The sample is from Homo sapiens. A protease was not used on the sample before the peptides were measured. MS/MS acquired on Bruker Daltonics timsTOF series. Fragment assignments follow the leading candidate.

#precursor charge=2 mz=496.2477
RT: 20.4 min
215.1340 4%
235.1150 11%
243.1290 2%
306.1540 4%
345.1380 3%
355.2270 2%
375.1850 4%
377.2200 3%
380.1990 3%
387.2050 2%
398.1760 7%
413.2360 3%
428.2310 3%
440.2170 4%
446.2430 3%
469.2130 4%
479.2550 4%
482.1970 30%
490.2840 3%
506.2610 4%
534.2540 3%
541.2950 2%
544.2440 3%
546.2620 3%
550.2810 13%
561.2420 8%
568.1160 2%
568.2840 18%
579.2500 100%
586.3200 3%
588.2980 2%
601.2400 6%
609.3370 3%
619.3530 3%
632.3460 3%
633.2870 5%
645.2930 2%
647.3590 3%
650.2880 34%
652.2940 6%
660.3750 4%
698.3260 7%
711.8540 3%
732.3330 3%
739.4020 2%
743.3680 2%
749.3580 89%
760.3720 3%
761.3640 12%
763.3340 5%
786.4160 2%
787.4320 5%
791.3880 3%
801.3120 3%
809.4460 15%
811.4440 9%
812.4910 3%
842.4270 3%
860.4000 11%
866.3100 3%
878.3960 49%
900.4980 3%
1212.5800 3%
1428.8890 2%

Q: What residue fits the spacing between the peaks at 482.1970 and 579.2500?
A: That is a gap of 97.0530, so it matches proline (P) (residue mass 97.0528).

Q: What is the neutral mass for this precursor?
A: 990.481 Da, i.e. (m/z − 1.00728) × 2.

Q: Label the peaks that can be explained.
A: 345.1380 [y2 +YY], 482.1970 [y3 +H], 579.2500 [y4 +P], 650.2880 [y5 +A], 749.3580 [y6 +V], 375.1850 [y6++], 878.3960 [y7 +E], 243.1290 [b2 +LE], 413.2360 [b4 +VA], 647.3590 [b6 +PH], 561.2420 [y4-H2O], 860.4000 [y7-H2O], 215.1340 [a2], 619.3530 [a6], 235.1150 [internal-PH], 306.1540 [internal-APH], 398.1760 [internal-PHY], 469.2130 [internal-APHY]

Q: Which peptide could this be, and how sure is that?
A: LEVAPHYY
Estimated confidence: confident